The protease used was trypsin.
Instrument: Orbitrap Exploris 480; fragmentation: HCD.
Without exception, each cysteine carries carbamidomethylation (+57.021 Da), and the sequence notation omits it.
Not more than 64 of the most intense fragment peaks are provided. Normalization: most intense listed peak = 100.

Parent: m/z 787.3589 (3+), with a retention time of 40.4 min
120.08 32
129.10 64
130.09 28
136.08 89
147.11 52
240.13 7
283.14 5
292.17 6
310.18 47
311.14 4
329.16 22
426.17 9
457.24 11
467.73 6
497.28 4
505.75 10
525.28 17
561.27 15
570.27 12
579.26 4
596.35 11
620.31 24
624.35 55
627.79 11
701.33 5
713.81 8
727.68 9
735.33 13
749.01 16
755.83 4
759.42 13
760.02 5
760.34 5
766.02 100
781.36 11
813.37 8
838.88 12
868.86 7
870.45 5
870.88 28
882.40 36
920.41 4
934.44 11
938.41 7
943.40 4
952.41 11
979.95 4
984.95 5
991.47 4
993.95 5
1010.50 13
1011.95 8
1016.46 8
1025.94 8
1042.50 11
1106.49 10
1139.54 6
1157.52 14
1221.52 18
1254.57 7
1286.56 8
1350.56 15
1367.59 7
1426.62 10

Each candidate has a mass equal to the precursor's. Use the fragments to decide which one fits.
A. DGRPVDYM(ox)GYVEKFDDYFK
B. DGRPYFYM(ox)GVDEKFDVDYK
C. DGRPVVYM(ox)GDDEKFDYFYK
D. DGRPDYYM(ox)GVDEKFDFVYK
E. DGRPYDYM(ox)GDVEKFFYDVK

C = DGRPVVYM(ox)GDDEKFDYFYK.

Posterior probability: 99%
Fragment assignments: 120.08 F immonium, 129.10 y1-H2O, 130.09 y1-NH3, 136.08 Y immonium, 147.11 y1, 283.14 int. YF-CO, 292.17 y2-H2O, 310.18 y2, 311.14 int. YF, 329.16 b3, 426.17 int. FDY, 457.24 y3, 467.73 b8²⁺, 497.28 a5, 505.75 y7²⁺, 525.28 b5, 561.27 y8-H2O²⁺, 570.27 y8²⁺, 596.35 a6, 620.31 y4, 624.35 b6, 627.79 y9²⁺, 713.81 y11²⁺, 735.33 y5, 749.01 y18³⁺, 766.02 parent-CH4SO³⁺, 781.36 parent-H2O³⁺, 813.37 b14²⁺, 868.86 y13²⁺, 870.45 b8-CH4SO, 870.88 b15²⁺, 882.40 y6, 934.44 b8, 943.40 b16-H2O²⁺, 952.41 b16²⁺, 991.47 b9, 1010.50 y7, 1016.46 y16²⁺, 1025.94 b17²⁺, 1042.50 b10-CH4SO, 1106.49 b10, 1139.54 y8, 1157.52 b11-CH4SO, 1221.52 b11, 1254.57 y9, 1286.56 b12-CH4SO, 1350.56 b12, 1426.62 y11